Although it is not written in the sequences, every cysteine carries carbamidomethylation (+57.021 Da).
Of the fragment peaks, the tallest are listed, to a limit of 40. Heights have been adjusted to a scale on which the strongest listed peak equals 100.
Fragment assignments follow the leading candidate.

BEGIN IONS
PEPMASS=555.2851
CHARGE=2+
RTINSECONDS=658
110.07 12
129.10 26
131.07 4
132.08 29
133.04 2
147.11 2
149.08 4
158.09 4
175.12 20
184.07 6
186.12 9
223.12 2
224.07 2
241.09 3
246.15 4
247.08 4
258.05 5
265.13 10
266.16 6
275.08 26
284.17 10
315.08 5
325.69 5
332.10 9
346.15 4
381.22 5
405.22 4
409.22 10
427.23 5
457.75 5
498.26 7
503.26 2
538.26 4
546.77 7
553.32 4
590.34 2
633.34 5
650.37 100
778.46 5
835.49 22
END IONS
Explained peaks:
110.07,H immonium
133.04,C(cam) immonium
158.09,y1-NH3
175.12,y1
186.12,int(GK)
246.15,y2
247.08,a2
258.05,b2-NH3
275.08,b2
315.08,b3-NH3
325.69,y6(2+)
332.10,b3
346.15,int(CGK)
381.22,y7-NH3(2+)
405.22,int(PGHL)
498.26,y9(2+)
546.77,precursor-NH3(2+)
553.32,y5
633.34,y6-NH3
650.37,y6
778.46,y7
835.49,y8
Possible peptides:
  NCGKPGHLAR (prob. 99%)
Calculated mass: 1108.5560 Da
Explained intensity: 67%
Bond coverage: 7 of 9
Stretches of unproven order: G6-L8

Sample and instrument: The sample was prepared from Homo sapiens. The sample: run type: fraction series; strain: HCCLM3; material: cells; health: hepatocellular carcinoma; method: Q Exactive, data-dependent LC-MS/MS. Fragmentation was carried out by HCD.